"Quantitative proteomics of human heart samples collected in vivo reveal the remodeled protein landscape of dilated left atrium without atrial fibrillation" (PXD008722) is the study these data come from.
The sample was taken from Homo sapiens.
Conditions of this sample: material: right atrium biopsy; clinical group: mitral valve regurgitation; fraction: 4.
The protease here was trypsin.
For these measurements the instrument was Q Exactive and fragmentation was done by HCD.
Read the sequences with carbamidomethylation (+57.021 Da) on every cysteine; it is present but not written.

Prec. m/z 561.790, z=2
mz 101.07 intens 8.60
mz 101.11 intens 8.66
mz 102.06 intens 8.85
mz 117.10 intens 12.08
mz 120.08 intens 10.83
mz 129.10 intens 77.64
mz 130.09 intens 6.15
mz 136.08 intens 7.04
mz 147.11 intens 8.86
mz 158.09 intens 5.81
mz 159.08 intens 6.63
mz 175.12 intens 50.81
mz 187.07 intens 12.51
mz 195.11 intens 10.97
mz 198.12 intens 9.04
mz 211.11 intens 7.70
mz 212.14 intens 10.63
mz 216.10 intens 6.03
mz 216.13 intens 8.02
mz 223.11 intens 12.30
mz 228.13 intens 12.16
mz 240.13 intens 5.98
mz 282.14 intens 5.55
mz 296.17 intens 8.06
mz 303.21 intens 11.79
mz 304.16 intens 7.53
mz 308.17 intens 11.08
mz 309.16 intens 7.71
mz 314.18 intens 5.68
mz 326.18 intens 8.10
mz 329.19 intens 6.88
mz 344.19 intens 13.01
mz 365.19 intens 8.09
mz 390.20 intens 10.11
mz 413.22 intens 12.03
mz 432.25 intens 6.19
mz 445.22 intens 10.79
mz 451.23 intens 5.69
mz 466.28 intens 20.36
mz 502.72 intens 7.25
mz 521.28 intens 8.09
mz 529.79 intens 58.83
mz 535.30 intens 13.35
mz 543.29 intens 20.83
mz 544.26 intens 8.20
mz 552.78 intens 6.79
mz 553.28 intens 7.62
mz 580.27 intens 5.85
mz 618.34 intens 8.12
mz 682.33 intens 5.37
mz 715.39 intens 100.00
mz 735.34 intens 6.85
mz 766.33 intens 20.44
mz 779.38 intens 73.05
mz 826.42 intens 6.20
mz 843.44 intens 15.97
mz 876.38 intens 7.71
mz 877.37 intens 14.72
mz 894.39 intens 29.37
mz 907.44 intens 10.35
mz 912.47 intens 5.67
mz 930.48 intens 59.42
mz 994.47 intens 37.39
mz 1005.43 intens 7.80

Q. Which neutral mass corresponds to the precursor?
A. 1121.565 Da = 2 × (m/z − 1.00728).

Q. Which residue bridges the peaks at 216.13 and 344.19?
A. The gap comes to 128.06. The residue that fits is glutamine (Q), residue mass 128.06.

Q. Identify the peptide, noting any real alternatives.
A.
  KSQPM(ox)GLW(kyn)R, 90%

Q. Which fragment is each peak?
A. imm. Q 101.07, a1 101.11, y1-NH3 158.09, y1 175.12, b2-H2O 198.12, b2 216.13, b3-H2O 326.18, b3 344.19, y2 365.19, y6²⁺ 390.20, precursor-CH4SO²⁺ 529.79, y4 535.30, precursor-H2O²⁺ 552.78, precursor-NH3²⁺ 553.28, y5-CH4SO 618.34, y5 682.33, y6-CH4SO 715.39, y6 779.38, y7-CH4SO 843.44, y7 907.44, y8-CH4SO 930.48, y8 994.47

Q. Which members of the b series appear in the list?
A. b2 and b3.